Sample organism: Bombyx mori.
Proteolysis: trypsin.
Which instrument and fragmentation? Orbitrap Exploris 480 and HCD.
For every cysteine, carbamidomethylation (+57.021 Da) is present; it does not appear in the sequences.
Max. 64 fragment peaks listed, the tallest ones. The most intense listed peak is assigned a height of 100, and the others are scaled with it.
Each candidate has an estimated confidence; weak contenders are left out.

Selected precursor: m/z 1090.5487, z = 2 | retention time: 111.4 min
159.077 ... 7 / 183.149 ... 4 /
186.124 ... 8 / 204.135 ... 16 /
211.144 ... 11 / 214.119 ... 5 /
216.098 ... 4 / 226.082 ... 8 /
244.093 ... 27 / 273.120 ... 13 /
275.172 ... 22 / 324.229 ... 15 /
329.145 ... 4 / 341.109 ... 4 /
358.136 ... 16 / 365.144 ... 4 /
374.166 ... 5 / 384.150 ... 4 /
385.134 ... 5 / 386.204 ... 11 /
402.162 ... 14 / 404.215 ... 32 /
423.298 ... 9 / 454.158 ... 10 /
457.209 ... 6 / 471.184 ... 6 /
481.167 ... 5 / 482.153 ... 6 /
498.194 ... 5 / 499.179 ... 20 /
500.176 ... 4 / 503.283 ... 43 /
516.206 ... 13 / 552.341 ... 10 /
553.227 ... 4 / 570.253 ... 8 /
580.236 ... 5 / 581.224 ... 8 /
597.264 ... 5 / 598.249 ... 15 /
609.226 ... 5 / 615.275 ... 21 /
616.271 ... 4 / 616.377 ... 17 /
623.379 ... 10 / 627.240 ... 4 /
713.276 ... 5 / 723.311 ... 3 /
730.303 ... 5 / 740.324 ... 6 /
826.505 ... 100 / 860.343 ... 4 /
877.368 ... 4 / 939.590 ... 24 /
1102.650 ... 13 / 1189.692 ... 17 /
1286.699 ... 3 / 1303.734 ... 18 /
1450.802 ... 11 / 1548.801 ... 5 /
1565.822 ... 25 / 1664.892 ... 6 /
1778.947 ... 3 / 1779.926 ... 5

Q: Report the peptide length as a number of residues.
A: Residues: 20.

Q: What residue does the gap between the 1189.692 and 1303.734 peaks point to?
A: Peak-to-peak difference 114.042; matches asparagine (N), residue mass 114.043.

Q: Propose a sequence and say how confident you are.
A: SANENVDFNSYLPLIVEAGK - confident, 99%

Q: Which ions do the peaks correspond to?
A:
b2 159.08
internal LP-CO 183.15
y2-H2O 186.12
y2 204.14
internal LP 211.14
internal NV 214.12
internal NE-CO 216.10
internal NE-H2O 226.08
internal NE 244.09
b3 273.12
y3 275.17
internal LPL 324.23
internal NVD 329.15
internal NEN 358.14
internal NSY 365.14
a4 374.17
b4-H2O 384.15
b4-NH3 385.13
y4-H2O 386.20
b4 402.16
y4 404.22
internal PLIV 423.30
internal NENV 457.21
b5-H2O 498.19
b5-NH3 499.18
y5 503.28
b5 516.21
internal PLIVE 552.34
b6-H2O 597.26
b6-NH3 598.25
b6 615.28
internal PLIVEA 623.38
b7-NH3 713.28
b7 730.30
y8 826.51
b8-NH3 860.34
b8 877.37
y9 939.59
y10 1102.65
y11 1189.69
y12-NH3 1286.70
y12 1303.73
y13 1450.80
y14-NH3 1548.80
y14 1565.82
y15 1664.89
y16 1778.95